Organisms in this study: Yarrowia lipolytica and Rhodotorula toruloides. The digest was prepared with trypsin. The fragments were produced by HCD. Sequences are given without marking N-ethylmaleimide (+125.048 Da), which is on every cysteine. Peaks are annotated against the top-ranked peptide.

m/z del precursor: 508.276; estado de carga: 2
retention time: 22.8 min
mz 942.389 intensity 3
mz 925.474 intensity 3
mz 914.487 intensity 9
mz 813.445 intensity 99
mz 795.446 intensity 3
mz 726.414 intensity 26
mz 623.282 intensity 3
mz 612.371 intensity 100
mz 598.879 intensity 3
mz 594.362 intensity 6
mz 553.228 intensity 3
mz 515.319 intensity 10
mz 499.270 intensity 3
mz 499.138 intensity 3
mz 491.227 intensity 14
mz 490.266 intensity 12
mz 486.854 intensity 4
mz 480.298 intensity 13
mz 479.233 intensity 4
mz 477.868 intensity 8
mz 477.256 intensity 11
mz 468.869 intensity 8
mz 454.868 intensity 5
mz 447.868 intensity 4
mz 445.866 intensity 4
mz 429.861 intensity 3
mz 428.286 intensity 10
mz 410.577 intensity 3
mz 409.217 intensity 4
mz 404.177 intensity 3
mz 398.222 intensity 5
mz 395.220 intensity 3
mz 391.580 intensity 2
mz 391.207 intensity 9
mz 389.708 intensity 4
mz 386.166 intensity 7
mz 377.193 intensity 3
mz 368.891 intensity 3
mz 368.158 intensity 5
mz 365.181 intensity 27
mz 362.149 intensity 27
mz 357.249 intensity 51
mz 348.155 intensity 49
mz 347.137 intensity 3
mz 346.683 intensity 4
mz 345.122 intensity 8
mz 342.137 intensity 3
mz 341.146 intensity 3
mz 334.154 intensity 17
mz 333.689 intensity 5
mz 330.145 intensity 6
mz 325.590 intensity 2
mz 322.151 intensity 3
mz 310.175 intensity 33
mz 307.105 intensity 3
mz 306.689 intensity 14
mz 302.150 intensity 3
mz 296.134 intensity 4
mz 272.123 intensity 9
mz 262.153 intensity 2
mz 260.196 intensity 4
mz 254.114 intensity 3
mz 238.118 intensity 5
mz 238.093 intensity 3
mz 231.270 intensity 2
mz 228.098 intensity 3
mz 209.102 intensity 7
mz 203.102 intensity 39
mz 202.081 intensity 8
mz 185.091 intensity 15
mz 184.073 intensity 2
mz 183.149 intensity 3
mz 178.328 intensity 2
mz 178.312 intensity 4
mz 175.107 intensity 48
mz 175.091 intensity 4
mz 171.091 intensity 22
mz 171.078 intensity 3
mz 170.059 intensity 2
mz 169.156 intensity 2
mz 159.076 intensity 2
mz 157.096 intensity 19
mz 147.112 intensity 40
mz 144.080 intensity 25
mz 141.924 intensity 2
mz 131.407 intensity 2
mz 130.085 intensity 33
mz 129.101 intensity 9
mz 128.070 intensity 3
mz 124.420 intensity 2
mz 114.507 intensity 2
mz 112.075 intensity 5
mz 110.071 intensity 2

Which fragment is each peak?
147.112 is y1 | 260.196 is y2 | 357.249 is y3 | 428.286 is y4 | 515.319 is y5 | 612.371 is y6 | 306.689 is y6 2+ | 726.414 is y7 | 813.445 is y8 | 914.487 is y9 | 203.102 is b2 | 404.177 is b4 | 129.101 is y1-H2O | 130.085 is y1-NH3 | 594.362 is y6-H2O | 398.222 is y8-H2O 2+ | 185.091 is b2-H2O | 272.123 is b3-H2O | 386.166 is b4-H2O | 175.107 is a2 | 499.270 is p-H2O 2+ | 159.076 is int SA | 184.073 is int SN-H2O | 202.081 is int SN

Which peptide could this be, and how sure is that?
#1 TTSNPSAPLK (confidence 0.99)

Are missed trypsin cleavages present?
No site was missed.

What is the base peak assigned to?
The signal at m/z 612.371 corresponds to y6, namely the last 6 residues (PSAPLK), charge 1+.